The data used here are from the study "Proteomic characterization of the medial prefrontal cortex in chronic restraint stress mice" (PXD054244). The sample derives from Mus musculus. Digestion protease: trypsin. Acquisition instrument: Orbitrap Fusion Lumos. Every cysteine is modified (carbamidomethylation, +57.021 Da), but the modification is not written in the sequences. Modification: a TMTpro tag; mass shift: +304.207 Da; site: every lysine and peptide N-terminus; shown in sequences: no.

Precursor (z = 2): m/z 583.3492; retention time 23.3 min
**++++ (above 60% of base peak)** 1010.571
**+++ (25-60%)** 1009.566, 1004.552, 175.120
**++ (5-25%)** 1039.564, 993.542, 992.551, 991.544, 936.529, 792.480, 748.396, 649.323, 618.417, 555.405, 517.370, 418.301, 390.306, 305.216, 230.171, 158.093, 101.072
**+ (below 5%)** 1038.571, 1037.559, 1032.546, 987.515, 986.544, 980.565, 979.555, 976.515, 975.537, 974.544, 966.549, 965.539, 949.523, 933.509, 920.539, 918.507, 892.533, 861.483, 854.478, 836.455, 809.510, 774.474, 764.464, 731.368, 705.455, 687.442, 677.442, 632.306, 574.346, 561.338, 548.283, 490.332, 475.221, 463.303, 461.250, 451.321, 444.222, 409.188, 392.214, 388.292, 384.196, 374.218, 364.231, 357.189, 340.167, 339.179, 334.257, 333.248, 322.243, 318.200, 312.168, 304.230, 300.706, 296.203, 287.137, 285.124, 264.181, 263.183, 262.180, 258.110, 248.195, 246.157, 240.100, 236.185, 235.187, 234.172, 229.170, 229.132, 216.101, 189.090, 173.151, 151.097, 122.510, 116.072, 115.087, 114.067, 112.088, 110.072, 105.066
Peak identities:
immonium Q: 101.07
immonium R-NH3: 112.09
y1-NH3: 158.09
y1: 175.12
y2-NH3: 229.13
y2: 246.16
internal SQA: 287.14
tag ion: 305.22
y3-NH3: 357.19
y3: 374.22
a1: 390.31
b1: 418.30
y4-NH3: 444.22
y4: 461.25
b2: 517.37
y5: 548.28
p-H2O++: 574.35
b3: 618.42
y6-NH3: 632.31
y6: 649.32
b4-H2O: 687.44
b4: 705.46
y7-NH3: 731.37
y7: 748.40
b5-H2O: 774.47
b5: 792.48
b6: 920.54
b7-NH3: 974.54
Proposed sequence: LVTSSQAR
Assignment confidence: 99%
Other candidates: nothing close
PTMs: only the fixed ones
Molecular formula: C43[13C]7H89N13[15N]2O16
Precursor error: +4.4 ppm
Explained intensity: 29%
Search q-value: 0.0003
Protein: Nesprin-1 (Syne1, Q6ZWR6)
Residues: 882-889
Measured neutral mass: 1164.684 Da